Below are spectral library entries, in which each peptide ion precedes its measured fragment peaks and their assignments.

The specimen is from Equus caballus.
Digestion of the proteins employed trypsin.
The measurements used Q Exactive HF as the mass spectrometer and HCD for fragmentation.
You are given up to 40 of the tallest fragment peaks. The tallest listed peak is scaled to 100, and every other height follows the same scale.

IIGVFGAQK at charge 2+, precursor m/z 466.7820
101.071: 2 "immonium Q"
104.053: 2
120.081: 10 "immonium F"
129.102: 12 "y_1-H2O"
130.087: 2 "y_1-NH3"
136.076: 5
147.113: 6 "y_1"
159.091: 4
170.061: 2
173.127: 2
175.119: 5
199.181: 79 "a_2"
201.125: 5
215.139: 3
227.176: 14 "b_2"
228.150: 7
240.135: 5
243.134: 2
257.161: 4 "y_2-H2O"
258.146: 8 "y_2-NH3"
275.172: 11 "y_2"
284.196: 8 "b_3"
294.182: 2
304.169: 2
346.209: 5 "y_3"
403.230: 14 "y_4"
432.224: 8
450.197: 3
532.291: 3
533.267: 3 "y_5-NH3"
547.302: 6
550.300: 26 "y_5"
560.288: 2
649.364: 5 "y_6"
660.400: 4
689.370: 2
703.390: 4
706.389: 100 "y_7"
706.551: 3
819.471: 19 "y_8"
Reliability: 99%